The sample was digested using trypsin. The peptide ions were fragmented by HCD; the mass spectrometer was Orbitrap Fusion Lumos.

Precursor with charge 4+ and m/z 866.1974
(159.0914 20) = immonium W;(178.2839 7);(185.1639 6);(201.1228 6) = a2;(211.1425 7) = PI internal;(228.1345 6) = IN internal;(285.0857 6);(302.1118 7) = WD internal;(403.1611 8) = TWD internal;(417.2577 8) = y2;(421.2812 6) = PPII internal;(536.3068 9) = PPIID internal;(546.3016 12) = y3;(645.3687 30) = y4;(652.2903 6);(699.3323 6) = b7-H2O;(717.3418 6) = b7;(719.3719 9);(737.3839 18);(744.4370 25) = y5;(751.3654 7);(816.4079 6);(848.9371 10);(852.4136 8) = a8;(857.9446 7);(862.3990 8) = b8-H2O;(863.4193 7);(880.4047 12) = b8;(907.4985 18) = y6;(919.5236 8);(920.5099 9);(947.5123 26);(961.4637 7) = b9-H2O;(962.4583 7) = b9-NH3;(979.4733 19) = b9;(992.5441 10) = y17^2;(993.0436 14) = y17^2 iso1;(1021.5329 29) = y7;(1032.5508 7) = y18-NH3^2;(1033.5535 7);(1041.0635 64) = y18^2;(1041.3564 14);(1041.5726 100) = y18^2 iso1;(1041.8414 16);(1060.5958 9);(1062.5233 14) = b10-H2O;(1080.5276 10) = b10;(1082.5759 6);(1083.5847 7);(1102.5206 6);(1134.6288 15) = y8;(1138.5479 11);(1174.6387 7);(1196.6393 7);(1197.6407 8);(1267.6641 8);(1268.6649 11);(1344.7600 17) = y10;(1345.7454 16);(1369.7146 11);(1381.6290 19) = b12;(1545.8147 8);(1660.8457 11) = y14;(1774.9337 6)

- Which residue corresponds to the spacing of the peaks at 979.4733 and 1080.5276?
  The gap equals 101.0543 and corresponds to threonine (T), which has a residue mass of 101.0477.

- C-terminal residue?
  That is arginine (R).

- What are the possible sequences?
  EVSKDSAYVTWDPPIIDGGSPIINYVVEK[GG]R
Chance of being right: 99%

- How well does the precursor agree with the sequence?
  The calculated value is m/z 866.1951, and the resulting error is +2.6 ppm.

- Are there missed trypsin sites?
  The count is 1, after K4.